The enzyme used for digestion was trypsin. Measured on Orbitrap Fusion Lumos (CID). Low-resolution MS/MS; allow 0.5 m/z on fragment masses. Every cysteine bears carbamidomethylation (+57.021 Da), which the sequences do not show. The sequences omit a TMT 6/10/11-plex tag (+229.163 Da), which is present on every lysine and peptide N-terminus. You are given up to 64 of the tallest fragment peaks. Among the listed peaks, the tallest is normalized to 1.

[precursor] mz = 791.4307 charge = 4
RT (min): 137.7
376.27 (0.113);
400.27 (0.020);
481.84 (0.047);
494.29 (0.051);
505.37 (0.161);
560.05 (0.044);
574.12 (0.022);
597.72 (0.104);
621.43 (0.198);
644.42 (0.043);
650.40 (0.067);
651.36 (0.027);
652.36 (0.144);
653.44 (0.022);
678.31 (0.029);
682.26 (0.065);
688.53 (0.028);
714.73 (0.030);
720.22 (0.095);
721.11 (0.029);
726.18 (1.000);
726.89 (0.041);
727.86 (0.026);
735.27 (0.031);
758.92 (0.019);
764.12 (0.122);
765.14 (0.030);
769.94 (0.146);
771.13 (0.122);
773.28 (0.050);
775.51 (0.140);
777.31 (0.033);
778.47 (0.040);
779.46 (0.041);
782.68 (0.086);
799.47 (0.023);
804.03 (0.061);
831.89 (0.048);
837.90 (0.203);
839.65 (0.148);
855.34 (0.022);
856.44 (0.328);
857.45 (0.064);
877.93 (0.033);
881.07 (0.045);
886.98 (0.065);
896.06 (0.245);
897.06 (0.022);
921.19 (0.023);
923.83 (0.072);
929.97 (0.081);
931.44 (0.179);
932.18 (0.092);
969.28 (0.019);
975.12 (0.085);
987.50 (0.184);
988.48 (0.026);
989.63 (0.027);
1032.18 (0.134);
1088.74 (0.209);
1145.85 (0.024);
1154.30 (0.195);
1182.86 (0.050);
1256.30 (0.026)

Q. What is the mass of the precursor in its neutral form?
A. Subtract 1.00728 from the m/z and multiply the result by 4: 3161.694 Da.

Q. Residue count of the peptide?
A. 22 amino acid residues.

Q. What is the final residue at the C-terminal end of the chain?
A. K, lysine.

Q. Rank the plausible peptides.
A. IYKVPSTETEALASNLMGM(ox)FEK, 98%

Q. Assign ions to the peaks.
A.
856.44 y5
896.06 b12²⁺
1088.74 b16²⁺
1154.30 b17²⁺
987.50 y6
931.44 b13²⁺
505.37 y2
839.65 b11²⁺
769.94 y12-H2O²⁺
652.36 y3
1032.18 b15²⁺
376.27 y1
975.12 b14²⁺
857.45 y5 isotope
804.03 b10²⁺
494.29 y6²⁺
1182.86 b18²⁺
481.84 b4²⁺
988.48 y6 isotope
1256.30 b19²⁺
799.47 y4
653.44 y3 isotope
400.27 y4²⁺

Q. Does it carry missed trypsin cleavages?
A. Yes: after K3 (1 in all).

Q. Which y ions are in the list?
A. y1, y2, y3, y4, y5 and y6.

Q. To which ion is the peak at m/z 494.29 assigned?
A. For m/z 494.29, the assignment is y6²⁺: the last 6 residues (MGMFEK), charge 2+.